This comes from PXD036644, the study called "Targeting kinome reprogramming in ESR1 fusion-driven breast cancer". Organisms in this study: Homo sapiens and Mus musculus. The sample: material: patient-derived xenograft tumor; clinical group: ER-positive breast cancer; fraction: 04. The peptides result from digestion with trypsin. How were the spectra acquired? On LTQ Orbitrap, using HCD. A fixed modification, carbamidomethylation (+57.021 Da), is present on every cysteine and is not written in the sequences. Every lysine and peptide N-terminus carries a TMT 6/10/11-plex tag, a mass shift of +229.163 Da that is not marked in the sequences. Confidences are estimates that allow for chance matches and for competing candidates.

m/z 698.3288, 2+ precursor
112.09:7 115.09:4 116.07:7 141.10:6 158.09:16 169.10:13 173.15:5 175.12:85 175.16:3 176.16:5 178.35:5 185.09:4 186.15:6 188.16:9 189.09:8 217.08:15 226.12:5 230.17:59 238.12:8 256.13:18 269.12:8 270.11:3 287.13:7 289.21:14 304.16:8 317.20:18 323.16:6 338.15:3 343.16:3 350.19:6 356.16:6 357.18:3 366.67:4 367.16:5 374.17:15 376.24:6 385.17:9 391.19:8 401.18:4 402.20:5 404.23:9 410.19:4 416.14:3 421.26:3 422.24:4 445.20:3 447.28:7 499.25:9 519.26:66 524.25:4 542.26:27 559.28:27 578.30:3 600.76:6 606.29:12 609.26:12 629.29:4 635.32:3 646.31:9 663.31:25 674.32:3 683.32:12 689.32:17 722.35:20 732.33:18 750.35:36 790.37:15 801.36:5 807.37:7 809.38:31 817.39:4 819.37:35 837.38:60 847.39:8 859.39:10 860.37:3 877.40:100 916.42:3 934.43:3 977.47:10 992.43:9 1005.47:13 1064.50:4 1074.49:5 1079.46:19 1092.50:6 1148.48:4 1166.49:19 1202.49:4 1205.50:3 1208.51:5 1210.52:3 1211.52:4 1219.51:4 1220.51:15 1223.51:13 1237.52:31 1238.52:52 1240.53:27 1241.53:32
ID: SSDSGSSPASER [99%]
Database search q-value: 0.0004; From protein: [Pyruvate dehydrogenase (acetyl-transferring)] kinase isozyme 1, mitochondrial (PDK1, Q15118); Residues: 29-40; Precursor neutral mass: 1394.643 Da; Peptide ends: one end was not made by the enzyme
Labelled peaks: 175.12 [y1] | 304.16 [y2] | 391.19 [y3] | 559.28 [y5] | 646.31 [y6] | 790.37 [y8] | 877.40 [y9] | 992.43 [y10] | 1079.46 [y11] | 317.20 [b1] | 404.23 [b2] | 519.26 [b3] | 606.29 [b4] | 663.31 [b5] | 750.35 [b6] | 837.38 [b7] | 934.43 [b8] | 1005.47 [b9] | 1092.50 [b10] | 158.09 [y1-NH3] | 287.13 [y2-NH3] | 374.17 [y3-NH3] | 445.20 [y4-NH3] | 542.26 [y5-NH3] | 629.29 [y6-NH3] | 859.39 [y9-H2O] | 860.37 [y9-NH3] | 732.33 [b6-H2O] | 819.37 [b7-H2O] | 916.42 [b8-H2O] | 1074.49 [b10-H2O] | 289.21 [a1] | 376.24 [a2] | 578.30 [a4] | 635.32 [a5] | 722.35 [a6] | 809.38 [a7] | 977.47 [a9] | 1064.50 [a10] | 689.32 [parent-H2O²⁺] | 141.10 [int(PA-CO)] | 169.10 [int(PA)] | 185.09 [int(SP)] | 189.09 [int(SE-CO)] | 217.08 [int(SE)] | 238.12 [int(SPA-H2O)] | 256.13 [int(SPA)] | 343.16 [int(SSPA)] | 385.17 [int(PASE)] | 112.09 [R-NH3 immonium] | 230.17 [whole tag]